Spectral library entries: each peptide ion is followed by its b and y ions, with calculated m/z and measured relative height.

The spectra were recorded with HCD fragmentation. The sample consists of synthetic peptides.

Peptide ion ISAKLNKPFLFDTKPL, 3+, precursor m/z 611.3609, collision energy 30
- (132.102,5) "y(1)"
- (201.123,9) "b(2)"
- (229.155,100) "y(2)"
- (287.166,4) "y(5) 2+"
- (357.250,3) "y(3)"
- (400.255,7) "b(4)"
- (426.769,1) "b(8) 2+"
- (458.297,7) "y(4)"
- (500.303,1) "b(9) 2+"
- (513.340,7) "b(5)"
- (539.303,6) "y(9) 2+"
- (556.845,2) "b(10) 2+"
- (573.324,4) "y(5)"
- (603.350,3) "y(10) 2+"
- (627.382,4) "b(6)"
- (630.379,2) "b(11) 2+"
- (660.372,3) "y(11) 2+"
- (687.893,10) "b(12) 2+"
- (716.914,6) "y(12) 2+"
- (720.393,9) "y(6)"
- (738.417,6) "b(13) 2+"
- (755.477,6) "b(7)"
- (780.961,4) "y(13) 2+"
- (802.464,12) "b(14) 2+"
- (816.480,4) "y(14) 2+"
- (833.477,3) "y(7)"
- (850.990,1) "b(15) 2+"
- (859.996,5) "y(15) 2+"
- (980.545,2) "y(8)"
- (999.599,4) "b(9)"
- (1077.598,5) "y(9)"
- (1112.683,2) "b(10)"
- (1205.693,2) "y(10)"
- (1374.778,2) "b(12)"
- (1475.826,1) "b(13)"